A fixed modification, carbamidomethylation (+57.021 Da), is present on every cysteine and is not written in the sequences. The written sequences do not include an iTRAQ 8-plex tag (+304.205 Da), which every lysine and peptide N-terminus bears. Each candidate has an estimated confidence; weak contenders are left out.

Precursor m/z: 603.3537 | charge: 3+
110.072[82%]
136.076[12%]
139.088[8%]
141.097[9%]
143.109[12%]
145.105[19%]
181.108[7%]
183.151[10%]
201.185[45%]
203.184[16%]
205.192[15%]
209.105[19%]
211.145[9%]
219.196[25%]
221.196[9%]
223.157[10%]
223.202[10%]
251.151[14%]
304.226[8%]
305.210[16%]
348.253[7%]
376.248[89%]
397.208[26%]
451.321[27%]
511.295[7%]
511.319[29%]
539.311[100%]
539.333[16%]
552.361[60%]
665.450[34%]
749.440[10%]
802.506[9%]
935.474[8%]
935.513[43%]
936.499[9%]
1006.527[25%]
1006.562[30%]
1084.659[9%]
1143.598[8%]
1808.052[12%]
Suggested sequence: AYPLADAHLTK
Posterior probability: 99%
Lower-ranked matches: n/a
PTMs: only the fixed ones; Chemical formula: C69[13C]14H134N20[15N]2O22; Theoretical neutral mass: 1807.0453 Da; Mass error: -3.4 ppm; Share of listed intensity explained: 70%; Cleavages seen: 8 of 10; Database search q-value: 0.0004; Species: Felis catus; Order taken from the database: P3-L4, A5-D6
Annotation: 451.321 y1; 552.361 y2; 665.450 y3; 802.506 y4; 376.248 b1; 539.311 b2; 749.440 b4; 935.513 b6; 1006.562 b7; 1143.598 b8; 348.253 a1; 511.319 a2; 1808.052 prec; 181.108 AH-CO internal; 209.105 AH internal; 211.145 PL internal; 251.151 HL internal; 397.208 PLAD internal; 110.072 immonium H; 136.076 immonium Y; 305.210 cleaved tag

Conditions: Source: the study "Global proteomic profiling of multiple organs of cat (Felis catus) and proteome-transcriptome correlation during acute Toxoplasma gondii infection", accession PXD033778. Sample origin: Felis catus. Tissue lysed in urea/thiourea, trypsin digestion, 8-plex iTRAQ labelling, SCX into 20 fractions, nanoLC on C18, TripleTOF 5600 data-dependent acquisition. Conditions of this sample: time: 7 days post-infection. Proteolysis was carried out with trypsin. Tandem mass spectra were obtained on TripleTOF 5600.